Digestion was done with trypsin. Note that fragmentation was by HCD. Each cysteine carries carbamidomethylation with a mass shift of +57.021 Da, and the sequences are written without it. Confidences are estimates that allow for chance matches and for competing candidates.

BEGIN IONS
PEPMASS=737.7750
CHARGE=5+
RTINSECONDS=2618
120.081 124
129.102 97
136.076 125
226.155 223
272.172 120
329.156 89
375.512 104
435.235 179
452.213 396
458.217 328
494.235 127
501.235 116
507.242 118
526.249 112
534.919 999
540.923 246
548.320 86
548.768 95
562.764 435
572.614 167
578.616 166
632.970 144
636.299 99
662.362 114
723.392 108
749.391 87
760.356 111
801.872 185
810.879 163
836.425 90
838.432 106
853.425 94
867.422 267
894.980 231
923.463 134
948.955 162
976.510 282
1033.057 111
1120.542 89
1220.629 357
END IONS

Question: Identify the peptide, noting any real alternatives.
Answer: RGDGTRGETGHFTFTLYLETPKPSISSSNLYPR, probability 0.99

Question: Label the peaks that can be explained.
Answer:
562.764  b11++
1220.629  y11+
458.217  b13+++
976.510  y17++
867.422  b16++
540.923  b15+++
894.980  y16++
226.155  internal PK
801.872  b15-H2O++
435.235  y3+
578.616  b16+++
810.879  b15++
948.955  b17++
632.970  b17+++
923.463  y8+
494.235  b10++
136.076  imm. Y
120.081  imm. F
272.172  y2+
507.242  b14+++
662.362  y5+
760.356  b14++
1033.057  y18++
723.392  y13++
838.432  y15++
375.512  b11+++
636.299  b12++
836.425  y7+
1120.542  b20++
329.156  b3+
749.391  y6+
548.320  y4+